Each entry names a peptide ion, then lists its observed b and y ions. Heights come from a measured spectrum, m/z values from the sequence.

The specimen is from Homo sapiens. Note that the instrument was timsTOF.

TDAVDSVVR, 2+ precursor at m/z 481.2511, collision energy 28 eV
Peak: 217.082 / 0.161 (b2)
Peak: 274.187 / 0.037 (y2)
Peak: 288.119 / 0.091 (b3)
Peak: 373.256 / 0.114 (y3)
Peak: 387.187 / 0.111 (b4)
Peak: 460.288 / 0.204 (y4)
Peak: 575.315 / 1.000 (y5)
Peak: 589.246 / 0.053 (b6)
Peak: 674.383 / 0.075 (y6)
Peak: 745.420 / 0.719 (y7)
Peak: 860.447 / 0.097 (y8)

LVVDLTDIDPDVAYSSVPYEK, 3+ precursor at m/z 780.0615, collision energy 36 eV
Peak: 213.160 / 0.173 (b2)
Peak: 276.155 / 0.287 (y2)
Peak: 427.255 / 0.367 (b4)
Peak: 439.219 / 0.270 (y3)
Peak: 486.737 / 0.527 (y8++)
Peak: 522.256 / 0.250 (y9++)
Peak: 536.271 / 0.900 (y4)
Peak: 540.339 / 0.267 (b5)
Peak: 635.340 / 0.250 (y5)
Peak: 641.387 / 0.113 (b6)
Peak: 677.830 / 1.000 (y12++)
Peak: 722.372 / 0.876 (y6)
Peak: 735.343 / 0.337 (y13++)
Peak: 756.414 / 0.320 (b7)
Peak: 809.404 / 0.753 (y7)
Peak: 869.498 / 0.300 (b8)
Peak: 972.467 / 0.987 (y8)
Peak: 984.525 / 0.383 (b9)
Peak: 1043.504 / 0.347 (y9)
Peak: 1142.573 / 0.270 (y10)
Peak: 1196.604 / 0.100 (b11)
Peak: 1257.600 / 0.143 (y11)
Peak: 1354.652 / 0.213 (y12)
Peak: 1366.710 / 0.150 (b13)
Peak: 1469.679 / 0.153 (y13)

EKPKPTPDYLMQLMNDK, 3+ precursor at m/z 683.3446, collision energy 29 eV
Peak: 376.183 / 0.418 (y3)
Peak: 440.207 / 1.000 (y7++)
Peak: 496.749 / 0.403 (y8++)
Peak: 507.223 / 0.657 (y4)
Peak: 580.345 / 0.433 (b5)
Peak: 585.314 / 0.828 (b10++)
Peak: 620.307 / 0.530 (y5)
Peak: 681.393 / 0.627 (b6)
Peak: 684.320 / 0.948 (y11++)
Peak: 714.863 / 0.776 (b12++)
Peak: 748.366 / 0.321 (y6)
Peak: 771.405 / 0.575 (b13++)
Peak: 879.406 / 0.761 (y7)
Peak: 895.944 / 0.328 (y15++)
Peak: 992.490 / 0.276 (y8)
Peak: 1056.536 / 0.254 (b9)
Peak: 1169.620 / 0.463 (b10)
Peak: 1300.661 / 0.515 (b11)

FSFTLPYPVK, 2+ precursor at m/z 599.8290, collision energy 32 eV
Peak: 235.108 / 0.320 (b2)
Peak: 343.234 / 0.653 (y3)
Peak: 382.176 / 0.275 (b3)
Peak: 483.224 / 0.221 (b4)
Peak: 506.297 / 0.452 (y4)
Peak: 596.308 / 0.425 (b5)
Peak: 603.350 / 1.000 (y5)
Peak: 716.434 / 0.690 (y6)
Peak: 817.482 / 0.643 (y7)
Peak: 856.424 / 0.286 (b7)
Peak: 964.550 / 0.667 (y8)
Peak: 1051.582 / 0.544 (y9)
Peak: 1052.545 / 0.156 (b9)

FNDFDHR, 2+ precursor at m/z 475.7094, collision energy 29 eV
Peak: 262.119 / 0.198 (b2)
Peak: 312.178 / 1.000 (y2)
Peak: 377.146 / 0.135 (b3)
Peak: 427.205 / 0.162 (y3)
Peak: 524.214 / 0.306 (b4)
Peak: 574.273 / 0.357 (y4)
Peak: 689.300 / 0.544 (y5)
Peak: 776.300 / 0.143 (b6)
Peak: 803.343 / 0.456 (y6)

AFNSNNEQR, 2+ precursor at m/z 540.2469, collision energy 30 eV
Peak: 333.156 / 0.890 (b3)
Peak: 432.220 / 0.440 (y3)
Peak: 546.263 / 0.716 (y4)
Peak: 660.306 / 0.404 (y5)
Peak: 747.338 / 1.000 (y6)
Peak: 861.381 / 0.651 (y7)
Peak: 1008.449 / 0.707 (y8)

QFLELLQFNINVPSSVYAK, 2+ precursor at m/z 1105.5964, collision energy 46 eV
Peak: 381.213 / 0.335 (y3)
Peak: 389.218 / 0.445 (b3)
Peak: 480.282 / 0.278 (y4)
Peak: 518.261 / 0.228 (b4)
Peak: 631.345 / 0.415 (b5)
Peak: 654.346 / 0.487 (y6)
Peak: 744.429 / 0.521 (b6)
Peak: 751.398 / 1.000 (y7)
Peak: 850.467 / 0.133 (y8)
Peak: 872.488 / 0.376 (b7)
Peak: 964.510 / 0.240 (y9)
Peak: 1019.556 / 0.137 (b8)
Peak: 1191.637 / 0.148 (y11)
Peak: 1246.683 / 0.205 (b10)
Peak: 1338.705 / 0.255 (y12)
Peak: 1360.726 / 0.221 (b11)
Peak: 1459.794 / 0.175 (b12)
Peak: 1466.764 / 0.202 (y13)

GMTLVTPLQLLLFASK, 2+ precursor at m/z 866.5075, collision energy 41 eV
Peak: 234.145 / 0.076 (y2)
Peak: 290.117 / 0.406 (b3)
Peak: 305.182 / 0.098 (y3)
Peak: 403.201 / 0.699 (b4)
Peak: 452.250 / 0.235 (y4)
Peak: 502.269 / 0.540 (b5)
Peak: 565.334 / 0.217 (y5)
Peak: 603.317 / 0.429 (b6)
Peak: 678.419 / 0.093 (y6)
Peak: 700.370 / 0.054 (b7)
Peak: 791.503 / 0.109 (y7)
Peak: 813.454 / 0.017 (b8)
Peak: 919.561 / 0.088 (y8)
Peak: 941.512 / 0.048 (b9)
Peak: 1032.645 / 0.066 (y9)
Peak: 1054.597 / 0.054 (b10)
Peak: 1129.698 / 0.940 (y10)
Peak: 1167.681 / 0.043 (b11)
Peak: 1230.746 / 1.000 (y11)
Peak: 1280.765 / 0.030 (b12)
Peak: 1329.814 / 0.215 (y12)
Peak: 1427.833 / 0.018 (b13)
Peak: 1442.898 / 0.036 (y13)
Peak: 1498.870 / 0.020 (b14)
Peak: 1543.946 / 0.023 (y14)
Peak: 1585.902 / 0.020 (b15)

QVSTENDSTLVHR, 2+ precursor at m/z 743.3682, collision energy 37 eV
Peak: 312.178 / 1.000 (y2)
Peak: 315.166 / 0.407 (b3)
Peak: 411.246 / 0.920 (y3)
Peak: 524.330 / 0.947 (y4)
Peak: 545.257 / 0.372 (b5)
Peak: 625.378 / 0.345 (y5)
Peak: 712.410 / 0.841 (y6)
Peak: 827.437 / 0.398 (y7)
Peak: 941.480 / 0.558 (y8)
Peak: 1070.522 / 0.345 (y9)
Peak: 1171.570 / 0.460 (y10)
Peak: 1258.602 / 0.726 (y11)

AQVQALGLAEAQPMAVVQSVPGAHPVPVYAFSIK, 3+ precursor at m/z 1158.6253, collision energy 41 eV
Peak: 427.230 / 0.423 (b4)
Peak: 498.267 / 0.620 (b5)
Peak: 611.351 / 0.909 (b6)
Peak: 668.373 / 0.401 (b7)
Peak: 728.398 / 0.352 (y6)
Peak: 741.909 / 0.570 (y14++)
Peak: 781.457 / 0.260 (b8)
Peak: 852.494 / 0.394 (b9)
Peak: 981.536 / 0.387 (b10)
Peak: 1052.573 / 1.000 (b11)
Peak: 1120.640 / 0.493 (y10)
Peak: 1147.622 / 0.232 (y22++)
Peak: 1177.618 / 0.352 (b24++)
Peak: 1180.632 / 0.246 (b12)
Peak: 1211.651 / 0.584 (y23++)
Peak: 1247.170 / 0.563 (y24++)
Peak: 1257.699 / 0.430 (y11)
Peak: 1311.691 / 0.310 (y25++)
Peak: 1324.205 / 0.430 (b27++)
Peak: 1347.210 / 0.528 (y26++)
Peak: 1403.752 / 0.570 (y27++)
Peak: 1432.262 / 0.796 (y28++)
Peak: 1490.789 / 0.303 (b30++)
Peak: 1524.323 / 0.451 (y30++)

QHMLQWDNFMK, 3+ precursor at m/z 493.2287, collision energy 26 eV
Peak: 266.125 / 0.392 (b2)
Peak: 278.153 / 0.583 (y2)
Peak: 397.165 / 0.733 (b3)
Peak: 425.222 / 0.192 (y3)
Peak: 510.249 / 0.417 (b4)
Peak: 539.265 / 0.542 (y4)
Peak: 541.260 / 0.517 (y8++)
Peak: 638.308 / 0.867 (b5)
Peak: 654.292 / 1.000 (y5)
Peak: 840.371 / 0.583 (y6)

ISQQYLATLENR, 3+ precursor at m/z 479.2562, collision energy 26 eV
Peak: 352.190 / 0.883 (y6++)
Peak: 490.264 / 0.547 (y8++)
Peak: 531.289 / 0.344 (y4)
Peak: 620.304 / 0.781 (b5)
Peak: 632.336 / 0.500 (y5)
Peak: 703.373 / 1.000 (y6)

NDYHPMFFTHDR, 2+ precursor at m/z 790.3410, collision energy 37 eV
Peak: 393.140 / 0.483 (b3)
Peak: 427.205 / 0.458 (y3)
Peak: 528.253 / 0.458 (y4)
Peak: 530.199 / 1.000 (b4)
Peak: 627.252 / 0.800 (b5)
Peak: 675.321 / 0.350 (y5)
Peak: 758.293 / 0.417 (b6)
Peak: 822.389 / 0.408 (y6)
Peak: 905.361 / 0.575 (b7)
Peak: 953.430 / 0.483 (y7)
Peak: 1050.483 / 0.542 (y8)
Peak: 1052.429 / 0.417 (b8)
Peak: 1153.477 / 0.567 (b9)
Peak: 1187.542 / 0.575 (y9)